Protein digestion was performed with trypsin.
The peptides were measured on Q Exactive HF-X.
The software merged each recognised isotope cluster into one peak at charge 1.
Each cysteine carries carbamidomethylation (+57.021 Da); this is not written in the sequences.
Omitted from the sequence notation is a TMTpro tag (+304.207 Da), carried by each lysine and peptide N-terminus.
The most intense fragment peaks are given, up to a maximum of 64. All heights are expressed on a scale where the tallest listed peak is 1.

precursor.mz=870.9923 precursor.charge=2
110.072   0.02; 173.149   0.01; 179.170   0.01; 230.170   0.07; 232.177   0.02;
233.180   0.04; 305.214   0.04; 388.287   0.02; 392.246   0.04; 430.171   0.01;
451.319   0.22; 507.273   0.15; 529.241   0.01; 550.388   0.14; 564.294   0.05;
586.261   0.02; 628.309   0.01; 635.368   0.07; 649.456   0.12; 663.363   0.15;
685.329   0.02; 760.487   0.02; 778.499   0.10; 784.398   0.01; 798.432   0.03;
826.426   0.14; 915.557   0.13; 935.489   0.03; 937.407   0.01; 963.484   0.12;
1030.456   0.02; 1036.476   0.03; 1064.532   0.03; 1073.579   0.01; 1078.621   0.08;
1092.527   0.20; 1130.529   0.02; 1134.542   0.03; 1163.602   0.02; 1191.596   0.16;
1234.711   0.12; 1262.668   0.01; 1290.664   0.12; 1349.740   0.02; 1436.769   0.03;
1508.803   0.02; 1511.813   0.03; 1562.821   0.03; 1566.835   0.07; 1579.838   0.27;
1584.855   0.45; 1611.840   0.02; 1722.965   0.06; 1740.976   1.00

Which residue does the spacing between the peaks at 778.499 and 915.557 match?
The observed gap, 137.058, agrees with the residue mass of histidine (H), 137.059.

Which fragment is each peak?
- 110.072: imm. H
- 305.214: tag ion
- 392.246: b1
- 430.171: internal YHE
- 451.319: y1
- 507.273: b2
- 529.241: internal VYHE
- 550.388: y2
- 564.294: b3
- 635.368: a4
- 649.456: y3
- 663.363: b4
- 760.487: y4-H2O
- 778.499: y4
- 798.432: a5
- 826.426: b5
- 915.557: y5
- 935.489: a6
- 963.484: b6
- 1064.532: a7
- 1078.621: y6
- 1092.527: b7
- 1163.602: a8
- 1191.596: b8
- 1234.711: y8
- 1262.668: a9
- 1290.664: b9
- 1349.740: y9
- 1740.976: p

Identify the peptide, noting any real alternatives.
SDGVYHEVVK
P(correct): 99%
Next best: none